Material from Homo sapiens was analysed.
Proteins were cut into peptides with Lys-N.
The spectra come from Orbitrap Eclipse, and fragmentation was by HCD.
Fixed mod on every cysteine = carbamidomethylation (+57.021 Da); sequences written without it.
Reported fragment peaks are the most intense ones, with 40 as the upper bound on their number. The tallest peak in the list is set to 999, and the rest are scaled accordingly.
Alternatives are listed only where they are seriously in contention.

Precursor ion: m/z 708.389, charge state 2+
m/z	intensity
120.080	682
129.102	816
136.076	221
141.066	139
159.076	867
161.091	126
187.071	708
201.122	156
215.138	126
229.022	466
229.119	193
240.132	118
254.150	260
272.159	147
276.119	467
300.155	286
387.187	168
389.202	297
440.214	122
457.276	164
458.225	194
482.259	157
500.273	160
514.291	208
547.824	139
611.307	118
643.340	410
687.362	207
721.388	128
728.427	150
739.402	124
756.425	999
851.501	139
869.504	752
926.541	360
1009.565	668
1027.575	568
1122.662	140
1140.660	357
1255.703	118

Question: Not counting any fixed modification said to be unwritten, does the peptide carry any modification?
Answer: Yes, deamidation on N12.

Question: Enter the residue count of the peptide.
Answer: 14 residues in total.

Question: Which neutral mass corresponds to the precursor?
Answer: 1414.763 Da = 2 × (m/z − 1.00728).

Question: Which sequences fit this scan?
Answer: KQSLGELIGTLN[+0.9840]AA (confidence 0.98)

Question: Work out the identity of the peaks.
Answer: 141.066 (GT-H2O internal); 159.076 (GT internal); 161.091 (y2); 187.071 (GE internal); 201.122 (SL internal); 215.138 (TL internal); 229.119 (LN[+0.9840] internal); 240.132 (b2-NH3); 254.150 (IGT-H2O internal); 272.159 (IGT internal); 276.119 (y3); 300.155 (LGE internal); 387.187 (SLGE internal); 389.202 (y4); 457.276 (b4); 643.340 (b6); 728.427 (a7); 739.402 (b7-NH3); 756.425 (b7); 851.501 (b8-H2O); 869.504 (b8); 1009.565 (b10-H2O); 1027.575 (b10); 1140.660 (b11)

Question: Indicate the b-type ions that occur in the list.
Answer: b4, b6, b7, b8, b10 and b11.